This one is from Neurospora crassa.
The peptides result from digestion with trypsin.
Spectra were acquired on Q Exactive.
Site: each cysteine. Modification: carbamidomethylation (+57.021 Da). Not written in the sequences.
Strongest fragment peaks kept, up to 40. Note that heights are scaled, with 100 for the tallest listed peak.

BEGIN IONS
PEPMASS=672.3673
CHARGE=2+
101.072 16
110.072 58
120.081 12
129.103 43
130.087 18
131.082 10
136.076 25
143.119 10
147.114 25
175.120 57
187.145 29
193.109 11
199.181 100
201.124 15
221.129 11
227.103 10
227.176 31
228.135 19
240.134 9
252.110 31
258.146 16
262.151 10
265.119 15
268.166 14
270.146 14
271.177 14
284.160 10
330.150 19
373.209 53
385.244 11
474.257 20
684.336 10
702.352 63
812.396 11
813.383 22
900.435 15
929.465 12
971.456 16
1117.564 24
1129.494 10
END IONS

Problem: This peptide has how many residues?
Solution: 12 residues in total.

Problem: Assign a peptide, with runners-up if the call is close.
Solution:
  IISTVQPMTPEK	secure, 99%

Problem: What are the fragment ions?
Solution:
101.072,Imm-Q
129.103,y1-H2O
130.087,y1-NH3
147.114,y1
199.181,a2
201.124,IS internal
227.103,PE internal
227.176,b2
228.135,VQ internal
258.146,y2-H2O
330.150,PMT internal
373.209,y3
474.257,y4
684.336,y6-H2O
702.352,y6
812.396,y7-H2O
813.383,y7-NH3
1117.564,y10

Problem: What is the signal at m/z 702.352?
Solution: m/z: 702.352 | Ion: y6 | Description: the last 6 residues (PMTPEK), charge 1+

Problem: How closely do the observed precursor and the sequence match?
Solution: The theoretical m/z is 672.3656, which gives an error of +2.5 ppm.